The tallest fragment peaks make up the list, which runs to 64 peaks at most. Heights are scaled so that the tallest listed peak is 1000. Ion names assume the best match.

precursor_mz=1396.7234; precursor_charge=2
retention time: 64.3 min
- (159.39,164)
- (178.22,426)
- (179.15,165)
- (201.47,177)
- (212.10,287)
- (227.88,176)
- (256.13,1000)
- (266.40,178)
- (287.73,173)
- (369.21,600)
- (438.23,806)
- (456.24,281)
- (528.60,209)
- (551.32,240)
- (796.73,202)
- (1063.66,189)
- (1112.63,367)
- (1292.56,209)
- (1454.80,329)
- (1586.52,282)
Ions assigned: b2 (256.13); b3 (369.21); b4-H2O (438.23); b4 (456.24); b5-H2O (551.32); y9 (1112.63)
Best match: [Delta:H(2)C(2)]-TQLSIDEANNNINNINFYLTTLLK
How sure: weak, 40%
Observed mass: 2791.432 Da

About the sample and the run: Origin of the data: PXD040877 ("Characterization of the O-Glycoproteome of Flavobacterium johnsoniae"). Origin (species): Flavobacterium johnsoniae UW101. Conditions of this sample: strain: UW101; extract: SDS-PAGE gel bands, trypsin digest. Proteins were cut into peptides with trypsin. Note that the instrument was Orbitrap Fusion Lumos.